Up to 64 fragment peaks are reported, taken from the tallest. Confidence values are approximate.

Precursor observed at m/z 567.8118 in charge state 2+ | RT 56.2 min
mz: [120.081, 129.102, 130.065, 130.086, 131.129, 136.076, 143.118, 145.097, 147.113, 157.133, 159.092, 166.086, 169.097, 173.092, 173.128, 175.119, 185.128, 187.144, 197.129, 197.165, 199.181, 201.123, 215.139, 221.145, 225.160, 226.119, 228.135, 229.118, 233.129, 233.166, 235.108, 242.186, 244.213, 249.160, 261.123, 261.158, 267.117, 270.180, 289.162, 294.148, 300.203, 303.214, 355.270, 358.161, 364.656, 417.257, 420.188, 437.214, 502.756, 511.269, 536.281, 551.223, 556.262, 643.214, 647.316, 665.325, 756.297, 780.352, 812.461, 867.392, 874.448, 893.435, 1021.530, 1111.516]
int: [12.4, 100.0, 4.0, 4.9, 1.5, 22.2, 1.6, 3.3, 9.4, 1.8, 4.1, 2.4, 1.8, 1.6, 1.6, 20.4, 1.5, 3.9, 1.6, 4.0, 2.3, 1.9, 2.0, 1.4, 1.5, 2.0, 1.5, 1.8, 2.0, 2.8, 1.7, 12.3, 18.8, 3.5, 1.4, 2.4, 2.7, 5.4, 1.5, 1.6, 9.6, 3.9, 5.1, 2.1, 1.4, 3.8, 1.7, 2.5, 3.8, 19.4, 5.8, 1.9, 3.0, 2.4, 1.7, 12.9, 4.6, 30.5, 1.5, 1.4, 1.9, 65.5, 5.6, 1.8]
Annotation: 120.081 immonium F; 175.119 y1; 201.123 int(ID-CO); 225.160 b2-NH3; 229.118 int(ID); 242.186 b2; 355.270 b3; 358.161 int(IDE); 420.188 y3-NH3; 437.214 y3; 502.756 y8-NH3++; 511.269 y8++; 536.281 y4; 647.316 y5-H2O; 665.325 y5; 780.352 y6; 893.435 y7; 1021.530 y8
What it could be:
#1 IKIDEVFDR (confident, 99%)
Chemical formula: C51H83N13O16 | Calculated monoisotopic mass: 1133.6081 Da | Mass error: +0.9 ppm | Bond coverage: 7 of 8 | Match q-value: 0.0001 | Protein match: Diaphanous protein, putative (EHI_125300, C4M622) | Location: 467-475 | Protein's organism: Entamoeba histolytica | Measured neutral mass: 1133.609 Da

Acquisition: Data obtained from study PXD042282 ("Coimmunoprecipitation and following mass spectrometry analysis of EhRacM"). The sample is from Entamoeba histolytica HM-1:IMSS. Recorded for this sample: strain: HM-1:IMSS; material: trophozoites; genotype: HA-EhRacM overexpression; treatment: DSP crosslinking; medium: BIS medium; extract: anti-HA co-immunoprecipitation eluate. Cleaved with trypsin. Analysis was carried out on Orbitrap Fusion Lumos.